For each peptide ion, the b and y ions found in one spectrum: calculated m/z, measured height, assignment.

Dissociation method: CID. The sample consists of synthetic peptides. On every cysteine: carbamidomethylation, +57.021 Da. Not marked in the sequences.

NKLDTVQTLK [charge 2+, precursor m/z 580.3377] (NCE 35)
243.15	22	b2
260.20	4	y2
336.19	3	b6++
356.23	28	b3
361.24	9	y3
400.22	1	b7++
450.74	3	b8++
459.27	13	y8++
471.26	19	b4
489.30	13	y4
507.28	4	b9++
523.32	15	y9++
572.30	35	b5
588.37	6	y5
671.37	10	b6
689.42	24	y6
799.43	5	b7
804.45	80	y7
900.48	8	b8
917.53	100	y8
1013.56	15	b9

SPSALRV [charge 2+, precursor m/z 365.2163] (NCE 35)
118.09	2	y1
185.09	72	b2
272.12	6	b3
273.17	16	y5++
274.19	8	y2
306.68	31	b6++
321.70	83	y6++
343.16	9	b4
387.27	36	y3
456.25	2	b5
458.31	23	y4
545.34	100	y5
612.35	6	b6
642.39	7	y6

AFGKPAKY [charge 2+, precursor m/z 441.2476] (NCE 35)
182.08	63	y1
219.11	27	b2
276.13	3	b3
303.68	5	y5++
310.18	6	y2
332.19	16	y6++
350.71	11	b7++
404.23	5	b4
405.73	46	y7++
478.27	48	y4
501.28	1	b5
572.32	8	b6
606.36	5	y5
663.38	100	y6
700.41	33	b7
810.45	2	y7

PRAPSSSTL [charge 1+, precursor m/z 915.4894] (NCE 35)
254.16	3	b2
320.18	2	y3
325.20	47	b3
407.21	3	y4
422.25	5	b4
494.25	3	y5
509.28	17	b5
591.30	100	y6
596.32	11	b6
662.34	69	y7
683.35	16	b7
784.39	55	b8
818.44	28	y8

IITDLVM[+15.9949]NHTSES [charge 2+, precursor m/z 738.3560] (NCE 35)
227.18	11	b2
235.09	3	y2
322.12	3	y3
328.22	10	b3
411.16	3	y7++
423.17	12	y4
443.25	25	b4
517.23	5	y9++
527.27	2	b9++
556.33	35	b5
560.23	15	y5
574.75	1	y10++
577.80	9	b10++
621.31	17	b11++
625.27	55	y11++
655.40	41	b6
674.27	34	y6
681.81	10	y12++
685.83	95	b12++
802.44	17	b7
821.31	100	y7
916.48	7	b8
920.38	75	y8
1033.46	20	y9
1053.54	39	b9
1148.49	27	y10
1154.59	17	b10
1241.62	26	b11
1249.54	78	y11
1362.62	3	y12

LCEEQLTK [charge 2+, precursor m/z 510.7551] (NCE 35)
248.16	7	y2
274.12	25	b2
361.24	4	y3
403.16	5	b3
454.21	30	y7++
489.30	6	y4
532.21	3	b4
618.35	14	y5
660.27	3	b5
747.39	100	y6
773.35	5	b6
874.40	5	b7
907.42	13	y7

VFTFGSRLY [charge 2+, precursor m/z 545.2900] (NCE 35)
182.08	16	y1
247.14	32	b2
295.17	11	y2
348.19	22	b3
398.21	11	b7++
422.22	19	y7++
451.27	8	y3
454.75	27	b8++
495.26	11	b4
538.30	11	y4
595.32	57	y5
742.39	41	y6
795.41	22	b7
843.44	100	y7
908.50	46	b8

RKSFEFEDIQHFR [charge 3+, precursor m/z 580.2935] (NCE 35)
175.12	7	y1
186.62	3	b3++
230.13	8	y3++
260.16	2	b4++
285.20	11	b2
294.16	3	y4++
322.19	38	y2
324.68	4	b5++
350.70	30	y5++
372.24	2	b3
398.21	14	b6++
408.21	35	y6++
459.25	98	y3
462.73	21	b7++
472.73	7	y7++
519.30	10	b4
520.25	100	b8++
546.27	27	y8++
587.30	70	y4
610.79	2	y9++
640.82	11	b10++
648.35	44	b5
684.32	5	y10++
700.39	44	y5
709.35	29	b11++
727.84	6	y11++
782.88	31	b12++
791.89	15	y12++
795.41	15	b6
815.42	58	y6
924.46	23	b7
944.46	21	y7
1039.48	33	b8
1091.53	6	y8
1152.57	7	b9
1280.63	6	b10